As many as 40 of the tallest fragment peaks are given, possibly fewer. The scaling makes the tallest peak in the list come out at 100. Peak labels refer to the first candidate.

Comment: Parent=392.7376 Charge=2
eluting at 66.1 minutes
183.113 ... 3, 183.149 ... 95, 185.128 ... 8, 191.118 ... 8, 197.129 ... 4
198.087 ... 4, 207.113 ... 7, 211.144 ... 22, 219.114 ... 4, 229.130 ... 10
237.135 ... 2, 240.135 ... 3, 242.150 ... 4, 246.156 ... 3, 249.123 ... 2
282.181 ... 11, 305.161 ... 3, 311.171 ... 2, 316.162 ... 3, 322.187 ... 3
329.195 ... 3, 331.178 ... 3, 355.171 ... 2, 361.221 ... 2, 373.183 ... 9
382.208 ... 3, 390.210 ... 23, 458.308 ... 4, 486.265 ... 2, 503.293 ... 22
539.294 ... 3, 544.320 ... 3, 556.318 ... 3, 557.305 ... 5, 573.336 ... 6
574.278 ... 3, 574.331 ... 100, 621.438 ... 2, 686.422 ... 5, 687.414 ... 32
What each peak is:
m/z 183.149: a2
m/z 185.128: IA internal
m/z 211.144: b2
m/z 229.130: y2-17
m/z 242.150: AIG internal
m/z 246.156: y2
m/z 282.181: b3
m/z 316.162: y3-17
m/z 373.183: y4-17
m/z 390.210: y4
m/z 486.265: y5-17
m/z 503.293: y5
m/z 556.318: y6-18
m/z 557.305: y6-17
m/z 574.331: y6
m/z 687.414: y7
Candidate: PIAIGSAR
Probability correct: 99%
Modifications: none; Elemental formula: C34H61N11O10; Theoretical neutral mass: 783.4603 Da; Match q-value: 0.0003; From protein: Sulfide-quinone reductase, putative (CT0876, Q8KE17); Protein positions: 158-165; Order not shown by the fragments: G5-S6, A7-R8

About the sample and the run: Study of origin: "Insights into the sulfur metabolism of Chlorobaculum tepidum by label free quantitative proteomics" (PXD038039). Material from Chlorobaculum tepidum TLS was analysed. Experimental condition: material: whole cell lysate; time: 40 hours post incubation. Proteins were subjected to digestion with trypsin. Fragmentation used: HCD.